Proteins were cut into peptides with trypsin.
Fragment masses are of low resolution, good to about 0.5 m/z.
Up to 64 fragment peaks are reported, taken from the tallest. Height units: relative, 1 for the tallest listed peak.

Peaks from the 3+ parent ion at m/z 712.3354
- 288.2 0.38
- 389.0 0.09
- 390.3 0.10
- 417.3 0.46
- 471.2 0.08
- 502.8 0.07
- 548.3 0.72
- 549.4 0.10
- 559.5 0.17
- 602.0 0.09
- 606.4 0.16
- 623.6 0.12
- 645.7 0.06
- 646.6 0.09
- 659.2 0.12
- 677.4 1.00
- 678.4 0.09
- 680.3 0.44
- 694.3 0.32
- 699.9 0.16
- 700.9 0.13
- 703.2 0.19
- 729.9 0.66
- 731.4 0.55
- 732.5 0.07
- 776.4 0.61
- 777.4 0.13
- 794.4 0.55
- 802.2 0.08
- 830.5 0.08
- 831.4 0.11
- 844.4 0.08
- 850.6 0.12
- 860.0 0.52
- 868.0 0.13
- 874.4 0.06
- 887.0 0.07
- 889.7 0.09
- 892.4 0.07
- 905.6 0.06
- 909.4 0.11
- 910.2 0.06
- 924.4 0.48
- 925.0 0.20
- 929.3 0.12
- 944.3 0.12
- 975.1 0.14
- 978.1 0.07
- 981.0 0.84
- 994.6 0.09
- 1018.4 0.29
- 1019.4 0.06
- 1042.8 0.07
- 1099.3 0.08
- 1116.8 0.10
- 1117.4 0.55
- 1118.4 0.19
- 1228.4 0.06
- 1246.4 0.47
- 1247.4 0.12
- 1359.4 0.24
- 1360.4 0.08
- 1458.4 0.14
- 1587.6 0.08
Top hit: ADMVDDEELVELVEMEIR (near certain)
Modifications: none
Chemical formula: C89H147N21O35S2
Bonds covered: 10 of 17
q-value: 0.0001
Observed mass: 2133.984 Da
Identified fragments: y2 288.2 | y3 417.3 | y4 548.3 | y5 677.4 | y6 776.4 | y13(2+) 802.2 | y15(2+) 909.4 | y16(2+) 975.1 | b11 1246.4 | b11(2+) 623.6 | b13 1458.4 | b13(2+) 729.9 | b14 1587.6 | b14(2+) 794.4 | b16(2+) 924.4 | b17(2+) 981.0 | y5-H2O 659.2 | b11-H2O 1228.4 | y9(2+) or b10(2+) 559.5 | y11(2+) or b12(2+) 680.3 | y14(2+) or b15(2+) 860.0 | b9 or y8 1018.4 | b10 or y9 1117.4 | b12 or y11 1359.4 | y4+i 549.4 | y5+i 678.4 | y6+i 777.4 | b11+i 1247.4